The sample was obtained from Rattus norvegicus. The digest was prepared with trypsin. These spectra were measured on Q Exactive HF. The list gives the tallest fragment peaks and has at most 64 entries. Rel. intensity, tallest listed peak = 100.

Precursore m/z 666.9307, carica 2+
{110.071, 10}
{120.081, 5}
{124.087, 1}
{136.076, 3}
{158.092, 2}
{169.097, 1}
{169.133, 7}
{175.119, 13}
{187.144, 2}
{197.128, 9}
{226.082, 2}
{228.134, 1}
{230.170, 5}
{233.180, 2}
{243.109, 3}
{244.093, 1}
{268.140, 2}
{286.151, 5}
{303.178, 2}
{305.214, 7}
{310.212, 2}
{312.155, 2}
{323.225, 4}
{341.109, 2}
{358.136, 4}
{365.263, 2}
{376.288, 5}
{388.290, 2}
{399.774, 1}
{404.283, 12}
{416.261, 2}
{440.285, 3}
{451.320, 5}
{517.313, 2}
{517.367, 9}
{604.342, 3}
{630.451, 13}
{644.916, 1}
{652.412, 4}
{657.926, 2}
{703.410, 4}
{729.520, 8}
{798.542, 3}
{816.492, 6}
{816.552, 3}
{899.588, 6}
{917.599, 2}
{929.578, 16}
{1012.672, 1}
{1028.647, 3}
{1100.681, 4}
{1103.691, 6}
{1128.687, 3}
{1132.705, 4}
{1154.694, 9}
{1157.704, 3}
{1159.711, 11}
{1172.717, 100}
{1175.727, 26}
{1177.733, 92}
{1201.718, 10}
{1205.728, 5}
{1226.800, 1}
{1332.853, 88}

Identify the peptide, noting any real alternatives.
[+304.2071]-VLLVSTLQR - 0.99

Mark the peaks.
158.092 y1-NH3; 175.119 y1; 286.151 y2-NH3; 303.178 y2; 305.214 cleaved tag; 376.288 a1; 404.283 b1; 416.261 y3; 517.313 y4; 517.367 b2; 604.342 y5; 630.451 b3; 657.926 precursor-H2O^2+; 703.410 y6; 729.520 b4; 798.542 b5-H2O; 816.492 y7; 816.552 b5; 899.588 b6-H2O; 917.599 b6; 929.578 y8; 1012.672 b7-H2O; 1332.853 precursor

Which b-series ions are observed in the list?
b1, b2, b3, b4, b5 and b6.

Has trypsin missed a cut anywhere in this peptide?
No, none.